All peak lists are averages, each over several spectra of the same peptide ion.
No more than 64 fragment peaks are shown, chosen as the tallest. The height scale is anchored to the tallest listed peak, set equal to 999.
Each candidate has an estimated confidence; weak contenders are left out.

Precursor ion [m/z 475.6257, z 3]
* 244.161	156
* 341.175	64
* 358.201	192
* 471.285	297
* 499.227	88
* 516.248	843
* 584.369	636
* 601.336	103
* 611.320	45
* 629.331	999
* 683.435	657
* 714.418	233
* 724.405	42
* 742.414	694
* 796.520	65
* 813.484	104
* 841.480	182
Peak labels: 244.161 y2 +PK; 358.201 y3 +N; 471.285 y4 +I; 584.369 y5 +I; 683.435 y6 +V; 796.520 y7 +L; 516.248 b4; 629.331 b5 +L; 742.414 b6 +L; 841.480 b7 +V; 341.175 y3-NH3; 499.227 b4-NH3; 611.320 b5-H2O; 724.405 b6-H2O; 601.336 a5; 714.418 a6; 813.484 a7
Proposed peptide: RPFDLLVIINPK
Probability: 99%
Formula: C68H113N17O16
Monoisotopic mass: 1423.8551 Da
Explained intensity: 100%
Residues the ladder does not order: R1-D4, P11-K12

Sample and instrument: Species of origin: Zea mays. Tandem mass spectra were obtained by CID.